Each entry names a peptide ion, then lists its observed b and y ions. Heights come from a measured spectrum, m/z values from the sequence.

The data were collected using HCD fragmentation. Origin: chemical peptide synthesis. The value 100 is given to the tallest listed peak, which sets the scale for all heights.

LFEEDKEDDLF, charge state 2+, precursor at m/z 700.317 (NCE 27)
166.086		73 y1
261.160		55 b2
279.170		14 y2
390.202		10 b3
503.722		1 b8^2+
519.245		3 b4
561.235		25 b9^2+
617.777		4 b10^2+
634.272		5 b5
643.775		2 y10^2+
762.367		4 b6
766.362		7 y6
881.389		12 y7
891.409		6 b7
1006.436		10 b8
1010.431		21 y8
1121.463		100 b9
1139.474		60 y9
1234.547		26 b10
1286.542		13 y10

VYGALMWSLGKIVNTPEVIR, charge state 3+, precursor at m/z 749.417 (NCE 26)
175.119		3 y1
263.139		22 b2
307.187		3 y5^2+
320.160		17 b3
387.271		1 y3
391.198		12 b4
504.282		10 b5
584.856		2 y10^2+
603.821		2 b11^2+
613.367		30 y5
635.322		9 b6
660.363		3 b12^2+
669.909		8 y12^2+
709.897		1 b13^2+
713.425		22 y13^2+
714.414		11 y6
806.464		47 y14^2+
817.442		3 b15^2+
821.401		4 b7
828.457		27 y7
871.985		49 y15^2+
927.526		12 y8
928.527		36 y16^2+
930.490		4 b17^2+
964.045		9 y17^2+
992.556		100 y18^2+
1021.518		2 b9
1040.610		7 y9
1074.088		18 y19^2+
1078.539		1 b10
1206.634		2 b11
1225.726		2 y11
1319.718		3 b12

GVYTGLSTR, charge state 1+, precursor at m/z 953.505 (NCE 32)
175.119		100 y1
276.167		21 y2
320.160		21 b3
363.199		18 y3
421.208		15 b4
476.283		9 y4
478.230		33 b5
533.304		20 y5
591.314		29 b6
634.352		17 y6
678.346		11 b7
797.415		7 y7

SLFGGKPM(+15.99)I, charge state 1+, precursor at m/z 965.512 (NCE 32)
201.123		44 b2
279.137		17 y2
348.192		19 b3
376.190		100 y3
405.213		13 b4
462.235		36 b5
504.285		17 y4
590.330		47 b6
618.328		17 y6
687.382		21 b7

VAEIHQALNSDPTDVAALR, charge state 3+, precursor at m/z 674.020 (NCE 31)
171.113		27 b2
175.119		26 y1
288.203		5 y2
300.155		9 b3
339.682		3 b6^2+
359.240		8 y3
375.201		4 b7^2+
413.239		4 b4
421.740		53 y8^2+
430.277		29 y4
431.743		2 b8^2+
488.764		3 b9^2+
529.346		30 y5
550.298		10 b5
579.791		3 y11^2+
644.373		37 y6
678.357		17 b6
745.420		33 y7
749.394		29 b7
804.410		2 y15^2+
842.473		100 y8
862.478		23 b8
957.500		10 y9
976.521		8 b9
1044.532		8 y10
1158.575		4 y11
1178.580		20 b11

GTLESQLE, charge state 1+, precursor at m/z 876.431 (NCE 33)
148.060		56 y1
159.076		14 b2
261.145		100 y2
272.160		42 b3
389.203		21 y3
401.203		84 b4
476.235		19 y4
488.235		42 b5
616.294		33 b6
718.362		5 y6
729.378		23 b7

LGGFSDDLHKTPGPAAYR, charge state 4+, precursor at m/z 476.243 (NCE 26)
171.113		11 b2
228.134		3 b3
289.158		11 y5^2+
338.182		1 y2
366.195		24 y7^2+
366.533		3 y10^3+
404.228		6 y11^3+
409.219		4 y3
416.719		4 y8^2+
442.570		1 y12^3+
480.257		5 y4
480.767		5 y9^2+
480.913		2 y13^3+
509.923		17 y14^3+
549.296		10 y10^2+
558.946		18 y15^3+
577.309		9 y5
577.953		33 y16^3+
596.960		100 y17^3+
605.838		5 y11^2+
634.331		8 y6
663.352		6 y12^2+
692.289		2 b7
720.865		13 y13^2+
731.383		29 y7
764.381		42 y14^2+
832.431		7 y8
837.915		4 y15^2+
960.526		3 y9

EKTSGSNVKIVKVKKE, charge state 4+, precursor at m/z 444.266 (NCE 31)
148.060		60 y1
252.163		23 y4^2+
258.145		16 b2
276.155		69 y2
316.211		11 y5^2+
324.559		3 y8^3+
357.581		7 y9^3+
359.193		8 b3
365.745		12 y6^2+
395.596		8 y10^3+
402.198		3 b8^2+
404.250		51 y3
422.287		37 y7^2+
424.606		19 y11^3+
443.614		60 y12^3+
472.624		78 y13^3+
486.334		86 y8^2+
500.303		44 b14^3+
503.246		3 b5
503.319		48 y4
506.307		78 y14^3+
522.788		11 b10^2+
535.868		38 y9^2+
543.002		29 b15^3+
549.005		14 y15^3+
592.890		32 y10^2+
631.414		34 y5
636.406		25 y11^2+
664.917		100 y12^2+
704.321		7 b7
708.433		64 y13^2+
730.482		23 y6
843.566		18 y7
971.661		7 y8

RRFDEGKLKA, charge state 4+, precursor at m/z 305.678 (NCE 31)
157.108		6 b2^2+
218.150		14 y2
230.643		3 b3^2+
258.679		2 y5^2+
288.156		100 b4^2+
297.159		2 b7^3+
313.210		1 b2
331.234		7 y3
334.854		4 b8^3+
352.677		14 b5^2+
381.188		12 b6^2+
445.236		25 b7^2+
575.305		2 b4
761.369		1 b6

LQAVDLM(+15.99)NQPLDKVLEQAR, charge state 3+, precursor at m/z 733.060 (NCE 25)
175.119		1 y1
242.150		43 b2
313.187		19 b3
374.215		2 y3
412.255		4 b4
422.256		1 y7^2+
503.257		2 y4
527.282		1 b5
584.838		8 y10^2+
616.341		4 y5
640.366		2 b6
705.889		5 y12^2+
715.410		3 y6
779.406		10 y13^2+
835.948		12 y14^2+
843.505		3 y7
893.462		37 y15^2+
942.996		30 y16^2+
958.532		1 y8
978.515		100 y17^2+
1029.503		1 b9
1042.544		3 y18^2+
1168.668		7 y10

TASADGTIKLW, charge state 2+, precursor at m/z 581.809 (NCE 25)
173.092		100 b2
205.097		59 y1
260.124		28 b3
318.181		34 y2
331.161		8 b4
416.732		1 y7^2+
423.222		3 b9^2+
446.188		18 b5
446.276		30 y3
452.250		2 y8^2+
479.764		5 b10^2+
495.766		22 y9^2+
503.210		2 b6
531.285		5 y10^2+
559.360		17 y4
604.257		5 b7
660.408		10 y5
717.429		34 y6
832.456		51 y7
845.436		9 b9
903.493		26 y8
958.520		37 b10
990.525		80 y9
1061.563		3 y10

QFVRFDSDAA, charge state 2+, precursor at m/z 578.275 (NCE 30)
161.092		67 y2
276.134		17 b2
363.151		2 y4
375.203		7 b3
498.233		43 b8^2+
531.304		10 b4
533.751		19 b9^2+
678.372		5 b5
781.348		19 y7
793.399		17 b6
880.416		62 y8
995.458		100 b8
1027.484		14 y9
1066.495		17 b9

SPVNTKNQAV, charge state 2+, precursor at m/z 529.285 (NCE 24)
118.086		7 y1
185.092		23 b2
189.123		17 y2
284.160		33 b3
317.182		3 y3
371.198		2 b7^2+
398.203		15 b4
431.225		4 y4
435.227		21 b8^2+
437.243		10 y8^2+
470.746		100 b9^2+
485.769		46 y9^2+
499.251		17 b5
559.320		14 y5
627.346		5 b6
660.367		25 y6
741.389		5 b7
774.410		66 y7
869.448		17 b8
873.479		26 y8
940.485		10 b9

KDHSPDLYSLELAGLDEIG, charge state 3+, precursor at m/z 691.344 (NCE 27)
189.123		35 y2
244.129		2 b2
318.166		2 y3
381.188		2 b3
468.220		7 b4
478.727		4 b8^2+
522.243		6 b9^2+
546.277		2 y5
578.785		7 b10^2+
643.307		30 b11^2+
674.336		2 y7
680.300		3 b6
699.849		26 b12^2+
735.367		41 b13^2+
763.878		55 b14^2+
793.384		5 b7
820.420		28 b15^2+
877.933		50 b16^2+
942.455		100 b17^2+
956.447		5 b8
1043.479		2 b9
1156.563		3 b10
1285.606		3 b11